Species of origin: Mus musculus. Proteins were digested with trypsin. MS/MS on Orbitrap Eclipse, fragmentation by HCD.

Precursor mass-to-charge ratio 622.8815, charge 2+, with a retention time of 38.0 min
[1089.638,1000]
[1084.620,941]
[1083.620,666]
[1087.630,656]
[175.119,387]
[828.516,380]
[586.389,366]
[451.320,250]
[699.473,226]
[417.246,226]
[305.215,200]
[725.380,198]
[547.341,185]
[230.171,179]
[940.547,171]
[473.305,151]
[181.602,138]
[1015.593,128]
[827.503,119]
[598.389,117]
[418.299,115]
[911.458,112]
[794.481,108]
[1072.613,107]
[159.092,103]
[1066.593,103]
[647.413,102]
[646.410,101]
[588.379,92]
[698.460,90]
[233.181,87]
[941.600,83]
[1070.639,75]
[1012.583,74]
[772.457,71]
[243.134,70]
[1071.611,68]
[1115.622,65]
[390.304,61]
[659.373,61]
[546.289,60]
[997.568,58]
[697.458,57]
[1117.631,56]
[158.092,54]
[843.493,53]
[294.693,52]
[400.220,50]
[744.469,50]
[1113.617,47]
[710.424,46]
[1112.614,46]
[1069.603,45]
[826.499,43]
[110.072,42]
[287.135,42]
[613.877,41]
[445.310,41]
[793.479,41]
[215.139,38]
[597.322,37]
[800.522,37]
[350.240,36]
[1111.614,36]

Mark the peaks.
m/z 158.09: y1-NH3
m/z 175.12: y1
m/z 287.14: y2-NH3
m/z 305.22: intact tag
m/z 400.22: y3-NH3
m/z 417.25: y3
m/z 445.31: a2
m/z 473.31: b2
m/z 546.29: y4
m/z 586.39: b3
m/z 613.88: precursor-H2O 2+
m/z 659.37: y5
m/z 699.47: b4
m/z 772.46: y6
m/z 800.52: a5
m/z 828.52: b5
m/z 843.49: y7
m/z 941.60: b6
m/z 1070.64: b7

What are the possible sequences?
[TMTpro]-PALLELER - firm, 99%

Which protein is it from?
Protein phosphatase 1 regulatory subunit 12C (Ppp1r12c, Q3UMT1), residues 729 to 736.

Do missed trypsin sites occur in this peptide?
Zero missed sites.

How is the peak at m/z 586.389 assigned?
At m/z 586.389 the ion is b3, which denotes the first 3 residues (PAL), charge 1+.